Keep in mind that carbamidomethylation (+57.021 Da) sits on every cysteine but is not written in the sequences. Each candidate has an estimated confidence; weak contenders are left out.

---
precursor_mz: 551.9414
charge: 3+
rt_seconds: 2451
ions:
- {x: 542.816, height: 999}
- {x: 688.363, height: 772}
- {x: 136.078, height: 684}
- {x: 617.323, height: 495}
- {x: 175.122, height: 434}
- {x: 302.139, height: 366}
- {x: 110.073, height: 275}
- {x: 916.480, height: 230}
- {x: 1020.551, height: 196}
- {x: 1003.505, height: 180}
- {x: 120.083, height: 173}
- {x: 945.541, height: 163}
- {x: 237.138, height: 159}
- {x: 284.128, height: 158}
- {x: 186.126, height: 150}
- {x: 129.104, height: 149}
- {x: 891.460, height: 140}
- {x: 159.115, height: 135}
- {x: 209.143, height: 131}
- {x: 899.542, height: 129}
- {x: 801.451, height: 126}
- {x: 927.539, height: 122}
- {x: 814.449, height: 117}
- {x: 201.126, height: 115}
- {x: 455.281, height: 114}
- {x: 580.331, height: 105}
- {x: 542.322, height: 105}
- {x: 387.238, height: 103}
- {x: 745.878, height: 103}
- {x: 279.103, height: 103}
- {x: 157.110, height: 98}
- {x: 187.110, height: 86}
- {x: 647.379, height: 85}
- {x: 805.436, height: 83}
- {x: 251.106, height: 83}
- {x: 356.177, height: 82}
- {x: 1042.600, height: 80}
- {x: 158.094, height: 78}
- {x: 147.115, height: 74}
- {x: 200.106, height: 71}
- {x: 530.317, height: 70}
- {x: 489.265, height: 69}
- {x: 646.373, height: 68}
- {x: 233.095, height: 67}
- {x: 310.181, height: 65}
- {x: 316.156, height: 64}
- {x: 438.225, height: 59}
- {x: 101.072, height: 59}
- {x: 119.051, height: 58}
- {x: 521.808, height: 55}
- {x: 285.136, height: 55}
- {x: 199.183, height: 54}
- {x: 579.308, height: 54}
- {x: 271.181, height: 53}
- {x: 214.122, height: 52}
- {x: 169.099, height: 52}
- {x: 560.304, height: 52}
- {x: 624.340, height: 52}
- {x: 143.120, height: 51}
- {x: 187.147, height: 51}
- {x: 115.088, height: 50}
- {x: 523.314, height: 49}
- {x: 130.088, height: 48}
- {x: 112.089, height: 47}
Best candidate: YDAFHPDALADKYK
Confidence: 98%
PTMs: none; Elemental formula: C77H108N18O23; Precursor mass error: +11.4 ppm; Explained intensity: 33%; Cleavages seen: 7 of 13; Protein match: Protein DltD (dltD, A0A291KH91); Residues: 76-89; Taxon: Brochothrix thermosphacta
Annotated peaks: Imm-H 110.073, Imm-F 120.083, y1-H2O+ 129.104, y1-NH3+ 130.088, Imm-Y 136.078, y1+ 147.115, a2+ 251.106, b2+ 279.103, PDA internal 284.128, y2+ 310.181, AFH internal 356.177, y10++ 579.308, y5+ 624.340, y12++ 688.363, y13++ 745.878, y9+ 1020.551

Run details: Recorded for this sample: material: bacterial cells; medium: meat simulation medium; time: exponential growth phase. Digested with trypsin. Peptides were fragmented with HCD and the spectra were recorded on Q Exactive HF-X.